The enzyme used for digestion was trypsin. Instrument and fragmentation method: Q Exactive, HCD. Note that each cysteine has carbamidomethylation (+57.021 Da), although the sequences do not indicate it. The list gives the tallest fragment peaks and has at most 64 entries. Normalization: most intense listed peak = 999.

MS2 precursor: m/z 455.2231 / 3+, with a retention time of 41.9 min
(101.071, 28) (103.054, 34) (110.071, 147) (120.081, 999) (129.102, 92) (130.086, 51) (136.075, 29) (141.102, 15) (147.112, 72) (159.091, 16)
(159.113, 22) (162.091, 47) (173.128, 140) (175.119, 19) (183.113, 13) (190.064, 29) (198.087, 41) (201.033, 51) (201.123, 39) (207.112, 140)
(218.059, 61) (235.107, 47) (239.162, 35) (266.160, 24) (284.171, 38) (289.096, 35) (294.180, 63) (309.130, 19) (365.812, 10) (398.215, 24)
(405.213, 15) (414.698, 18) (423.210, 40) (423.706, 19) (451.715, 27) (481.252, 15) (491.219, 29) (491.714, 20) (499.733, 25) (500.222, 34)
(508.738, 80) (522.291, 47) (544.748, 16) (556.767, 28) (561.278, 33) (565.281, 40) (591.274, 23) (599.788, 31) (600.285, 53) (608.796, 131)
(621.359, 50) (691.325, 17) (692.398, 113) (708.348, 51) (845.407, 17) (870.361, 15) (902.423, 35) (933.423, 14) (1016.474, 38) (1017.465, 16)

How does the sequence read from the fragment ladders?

Charge 3+ and m/z 455.2231 put the neutral mass of the precursor at 1362.647 Da.

Starting from water plus a proton (19.018), the y series reads from the C-terminus:
y1 147.112: +128.094 = K
y2 284.171: +137.059 = H
y3 398.215: +114.044 = N
y4 561.278: +163.063 = Y
y5 708.348: +147.070 = F
y6 845.407: +137.059 = H
y7 902.423: +57.016 = G
y8 1016.474: +114.051 = N
What is left from the last y ion to MH+: 347.18 = unidentified residues

Sequence with mass gaps: [gap 347.18]NGHFYNHK.

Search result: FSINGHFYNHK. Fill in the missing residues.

FSI weighs 347.185, for the gap of 347.18.
Whole peptide: calculated 1362.647 Da, measured 1362.647.

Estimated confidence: 0.99
Ions assigned:
| m/z | ion |
|---|---|
| 110.071 | immonium H |
| 120.081 | immonium F |
| 129.102 | y1-H2O |
| 130.086 | y1-NH3 |
| 136.075 | immonium Y |
| 147.112 | y1 |
| 173.128 | internal SI-CO |
| 183.113 | internal SI-H2O |
| 201.123 | internal SI |
| 207.112 | a2 |
| 235.107 | b2 |
| 266.160 | y2-H2O |
| 284.171 | y2 |
| 309.130 | internal NGH |
| 398.215 | y3 |
| 414.698 | y6-NH3++ |
| 423.210 | y6++ |
| 451.715 | y7++ |
| 500.222 | y8-NH3++ |
| 508.738 | y8++ |
| 556.767 | y9-NH3++ |
| 561.278 | y4 |
| 565.281 | y9++ |
| 599.788 | y10-H2O++ |
| 600.285 | y10-NH3++ |
| 608.796 | y10++ |
| 691.325 | y5-NH3 |
| 708.348 | y5 |
| 845.407 | y6 |
| 902.423 | y7 |
| 1016.474 | y8 |